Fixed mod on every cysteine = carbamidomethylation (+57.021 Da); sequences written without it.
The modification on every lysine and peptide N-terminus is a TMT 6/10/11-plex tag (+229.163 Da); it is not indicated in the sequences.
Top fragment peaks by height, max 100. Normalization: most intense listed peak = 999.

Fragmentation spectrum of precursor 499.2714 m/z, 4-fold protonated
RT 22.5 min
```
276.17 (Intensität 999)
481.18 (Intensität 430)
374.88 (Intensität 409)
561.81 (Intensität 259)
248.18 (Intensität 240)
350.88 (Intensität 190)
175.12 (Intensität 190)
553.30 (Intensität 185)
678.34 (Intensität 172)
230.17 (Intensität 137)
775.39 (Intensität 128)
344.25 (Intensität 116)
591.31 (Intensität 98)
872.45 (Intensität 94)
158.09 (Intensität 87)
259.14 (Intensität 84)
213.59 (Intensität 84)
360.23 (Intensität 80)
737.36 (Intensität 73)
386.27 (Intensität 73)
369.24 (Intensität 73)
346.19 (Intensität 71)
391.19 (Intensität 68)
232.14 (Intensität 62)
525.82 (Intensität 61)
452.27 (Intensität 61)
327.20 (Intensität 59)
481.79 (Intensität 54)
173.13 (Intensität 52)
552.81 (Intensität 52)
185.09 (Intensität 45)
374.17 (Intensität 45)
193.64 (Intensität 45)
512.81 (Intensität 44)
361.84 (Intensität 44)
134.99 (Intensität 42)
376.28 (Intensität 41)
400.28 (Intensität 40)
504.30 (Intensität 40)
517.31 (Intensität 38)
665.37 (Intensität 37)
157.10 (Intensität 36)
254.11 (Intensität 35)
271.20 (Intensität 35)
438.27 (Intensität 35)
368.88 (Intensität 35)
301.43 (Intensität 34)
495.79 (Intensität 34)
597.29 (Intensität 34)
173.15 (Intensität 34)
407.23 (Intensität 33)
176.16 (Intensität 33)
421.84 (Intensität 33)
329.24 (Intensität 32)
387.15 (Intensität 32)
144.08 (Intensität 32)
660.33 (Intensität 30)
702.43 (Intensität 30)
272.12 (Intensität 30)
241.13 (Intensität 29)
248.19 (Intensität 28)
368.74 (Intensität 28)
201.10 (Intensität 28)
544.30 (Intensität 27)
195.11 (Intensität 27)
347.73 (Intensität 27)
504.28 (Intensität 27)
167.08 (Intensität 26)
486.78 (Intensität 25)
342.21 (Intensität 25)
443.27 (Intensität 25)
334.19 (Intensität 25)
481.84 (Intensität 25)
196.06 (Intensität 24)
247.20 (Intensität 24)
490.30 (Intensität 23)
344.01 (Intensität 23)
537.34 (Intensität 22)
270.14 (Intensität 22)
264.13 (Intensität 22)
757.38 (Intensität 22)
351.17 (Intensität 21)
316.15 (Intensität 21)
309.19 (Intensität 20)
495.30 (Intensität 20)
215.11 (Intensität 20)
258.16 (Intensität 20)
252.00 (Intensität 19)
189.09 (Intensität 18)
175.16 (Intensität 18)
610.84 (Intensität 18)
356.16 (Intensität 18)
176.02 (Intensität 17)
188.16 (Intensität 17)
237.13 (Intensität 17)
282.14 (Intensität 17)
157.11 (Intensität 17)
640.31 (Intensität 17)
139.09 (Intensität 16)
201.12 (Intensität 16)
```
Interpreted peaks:
175.12,y1
276.17,y2
391.19,y3
504.28,y4
591.31,y5
678.34,y6
775.39,y7
872.45,y8
386.27,b1
193.64,b1 2+
368.74,b4 2+
504.30,b7 2+
561.81,b8 2+
374.88,b8 3+
407.23,b9 3+
157.11,y1-H2O
158.09,y1-NH3
258.16,y2-H2O
259.14,y2-NH3
374.17,y3-NH3
660.33,y6-H2O
757.38,y7-H2O
360.23,b4-NH3 2+
452.27,b6-NH3 2+
495.30,b7-H2O 2+
495.79,b7-NH3 2+
552.81,b8-H2O 2+
553.30,b8-NH3 2+
157.10,PS-CO internal
167.08,PS-H2O internal
173.13,SL-CO internal
185.09,PS internal
195.11,PP internal
201.12,SL internal
254.11,PSS-H2O internal
264.13,PPS-H2O internal
272.12,PSS internal
282.14,PPS internal
316.15,SLD internal
387.15,PSSD internal
597.29,PPSSLD internal
640.31,PRPSSD internal
230.17,intact tag
Best match: RPPRPSSDPPSSLDTR [99%]
Mods: only the fixed ones
Elemental formula: C81[13C]4H141N26[15N]O28
Calculated mass: 1993.0544 Da
Precursor mass error: +1.1 ppm
Cleavages seen: 11 of 15
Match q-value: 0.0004
From protein: Microtubule-associated serine/threonine-protein kinase 1 (Mast1, Q9R1L5)
Position in protein: 823-838
Species: Mus musculus

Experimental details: The sample was taken from Mus musculus. Recorded for this sample: run type: fraction series; material: hippocampus; time: 12 months of age; extract: RIPA-insoluble fraction (8 M urea, 2% SDS); tmt mix: wild type and N40K transgenic; fraction: 29. Protein cleavage by trypsin. Recorded with HCD fragmentation (instrument: Q Exactive HF).